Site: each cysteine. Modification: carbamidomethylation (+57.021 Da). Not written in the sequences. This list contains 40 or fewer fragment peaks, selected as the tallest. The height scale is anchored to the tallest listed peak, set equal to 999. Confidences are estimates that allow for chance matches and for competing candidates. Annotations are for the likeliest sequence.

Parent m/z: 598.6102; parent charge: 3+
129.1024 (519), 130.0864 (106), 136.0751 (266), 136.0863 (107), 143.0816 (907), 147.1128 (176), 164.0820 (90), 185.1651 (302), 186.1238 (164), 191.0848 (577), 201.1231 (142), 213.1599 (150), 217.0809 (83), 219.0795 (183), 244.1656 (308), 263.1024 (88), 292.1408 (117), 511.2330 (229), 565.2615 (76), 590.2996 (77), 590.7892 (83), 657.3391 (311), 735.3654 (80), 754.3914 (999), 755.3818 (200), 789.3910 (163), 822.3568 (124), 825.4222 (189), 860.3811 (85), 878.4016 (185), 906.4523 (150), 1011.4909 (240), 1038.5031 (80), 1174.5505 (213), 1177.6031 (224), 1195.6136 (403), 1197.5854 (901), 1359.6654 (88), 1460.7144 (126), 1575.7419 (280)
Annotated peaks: y7 = 754.3914 | a2 = 191.0848 | y1-H2O = 129.1024 | y6 = 657.3391 | y2 = 244.1656 | y15 = 1575.7419 | imm(Y) = 136.0751 | y10 = 1011.4909 | internal-PPNMA = 511.2330 | y11 = 1174.5505 | y8 = 825.4222 | b2 = 219.0795 | y1 = 147.1128 | internal-GK = 186.1238 | y14 = 1460.7144 | y1-NH3 = 130.0864 | y13 = 1359.6654 | internal-DT = 217.0809
Call: SMDTGKYGEAPPNMAPK
Estimated probability: 99%
Mods: none; Formula: C76H120N20O26S2; Precursor mass error: -2.0 ppm; Share of listed intensity explained: 52%; Backbone bonds with an ion: 10 of 16; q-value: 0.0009; From protein: Cysteine and glycine-rich protein (muscle Lim 1.2, I2G9D7); Position in protein: 82-98; Taxon: Nematostella vectensis; Observed mass: 1792.809 Da; Peptide ends: one end was not made by the enzyme; Residues whose order the peaks leave open: S1-M2, G5-K6, G8-E9, P12-A15

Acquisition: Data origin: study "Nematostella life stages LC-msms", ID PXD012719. Taxonomy: Nematostella vectensis. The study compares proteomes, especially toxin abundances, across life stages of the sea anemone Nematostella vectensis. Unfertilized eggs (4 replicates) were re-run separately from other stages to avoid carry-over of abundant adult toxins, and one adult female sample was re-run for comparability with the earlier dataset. Protease: trypsin. These spectra were measured on Q Exactive. Multiply charged fragments may be listed at their singly charged m/z, since the data were charge-deconvoluted.